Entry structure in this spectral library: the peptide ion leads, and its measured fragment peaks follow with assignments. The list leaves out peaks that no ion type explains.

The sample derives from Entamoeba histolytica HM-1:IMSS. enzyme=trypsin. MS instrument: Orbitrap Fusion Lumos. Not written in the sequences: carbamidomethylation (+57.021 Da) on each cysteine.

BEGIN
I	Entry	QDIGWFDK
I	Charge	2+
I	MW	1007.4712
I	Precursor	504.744
{120.081, 596} imm F
{129.102, 481} y1-18
{130.086, 300} y1-17
{147.113, 562} y1
{159.092, 525} imm W
{216.098, 75} a2
{216.113, 91} int. GW-28
{226.082, 281} b2-18
{227.066, 163} b2-17
{244.093, 199} b2
{244.108, 310} int. GW
{244.129, 83} y2-18
{262.140, 597} y2
{339.165, 77} b3-18
{340.149, 97} b3-17
{396.188, 130} b4-18
{397.170, 74} b4-17
{409.208, 630} y3
{495.738, 502} precursor-18(2+)
{582.267, 136} b5-18
{595.287, 214} y4
{652.308, 999} y5
{729.335, 62} b6-18
{765.392, 242} y6
{844.360, 118} b7-18
{880.418, 117} y7
END
Confidence: 0.99

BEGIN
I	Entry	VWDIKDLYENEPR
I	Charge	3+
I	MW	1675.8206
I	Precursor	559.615
{159.092, 376} imm W
{175.119, 225} y1
{242.186, 99} int. IK
{244.128, 68} int. KD
{255.145, 172} y2-17
{258.160, 465} a2
{272.172, 949} y2
{286.155, 215} b2
{302.114, 290} int. WD
{357.213, 128} int. DIK
{401.180, 126} b3
{401.213, 65} y3
{472.241, 139} int. DIKD
{515.257, 446} y4
{573.771, 60} y9-17(2+)
{582.287, 404} y9(2+)
{626.291, 83} y5-18
{638.829, 144} y10(2+)
{644.299, 506} y5
{696.341, 200} y11(2+)
{696.845, 206} y11(2+) M+1
{757.381, 67} b6
{780.869, 75} y12-17(2+)
{789.382, 226} y12(2+)
{807.362, 552} y6
{920.446, 416} y7
{1018.441, 71} y8-17
{1035.472, 999} y8
{1163.567, 294} y9
END
Confidence: 0.99